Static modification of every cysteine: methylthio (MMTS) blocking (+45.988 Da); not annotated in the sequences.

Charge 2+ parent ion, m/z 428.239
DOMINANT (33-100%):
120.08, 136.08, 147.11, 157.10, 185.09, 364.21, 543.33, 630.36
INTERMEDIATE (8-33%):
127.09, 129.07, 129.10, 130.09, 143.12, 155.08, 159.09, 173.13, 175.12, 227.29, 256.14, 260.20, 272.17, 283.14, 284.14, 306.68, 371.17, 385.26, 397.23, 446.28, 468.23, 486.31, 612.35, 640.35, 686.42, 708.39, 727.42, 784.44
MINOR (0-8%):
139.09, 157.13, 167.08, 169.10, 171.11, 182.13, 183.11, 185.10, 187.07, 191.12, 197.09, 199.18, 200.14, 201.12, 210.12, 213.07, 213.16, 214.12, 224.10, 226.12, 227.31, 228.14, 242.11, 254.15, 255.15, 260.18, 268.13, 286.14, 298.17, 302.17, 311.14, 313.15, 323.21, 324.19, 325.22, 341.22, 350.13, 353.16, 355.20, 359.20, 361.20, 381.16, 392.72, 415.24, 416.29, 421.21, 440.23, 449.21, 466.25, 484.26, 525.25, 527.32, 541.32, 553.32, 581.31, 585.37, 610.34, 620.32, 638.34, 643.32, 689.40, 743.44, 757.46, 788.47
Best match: AGPSPWLK
Assignment confidence: confident
Chemical formula: C41H62N10O10
Theoretical neutral mass: 854.4650 Da
Bonds covered: 7 of 7
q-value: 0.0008
Peak annotations: 127.09 -> GP-CO internal; 129.07 -> b2; 129.10 -> y1-H2O; 130.09 -> y1-NH3; 147.11 -> y1; 155.08 -> GP internal; 157.10 -> PS-CO internal; 159.09 -> imm W; 167.08 -> PS-H2O internal; 185.09 -> PS internal; 224.10 -> GPS-H2O internal; 226.12 -> b3; 242.11 -> GPS internal; 256.14 -> PW-CO internal; 260.20 -> y2; 272.17 -> y4 2+; 284.14 -> PW internal; 306.68 -> y5-H2O 2+; 313.15 -> b4; 353.16 -> SPW-H2O internal; 364.21 -> y6 2+; 371.17 -> SPW internal; 392.72 -> y7 2+; 397.23 -> PWL internal; 446.28 -> y3; 468.23 -> PSPW internal; 484.26 -> SPWL internal; 543.33 -> y4; 581.31 -> PSPWL internal; 612.35 -> y5-H2O; 630.36 -> y5; 727.42 -> y6; 784.44 -> y7

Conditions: Source organism: Arabidopsis thaliana. Seedlings in ½ MS or nitrogen-free ½ MS overnight, 50 µM biotin 1 h; streptavidin pull-down, on-bead trypsin digestion; nanoLC C18 120 min gradient, Orbitrap Exploris 480 DDA with FAIMS (CV −45/−60/−75 V). Experimental condition: strain: Col-0; material: seedlings, 7-day-old; extract: streptavidin pull-down of biotinylated proteins, on-bead trypsin digest. Peptides were produced with trypsin as the protease. Mass spectrometer: Orbitrap Exploris 480. Fragmentation method: HCD.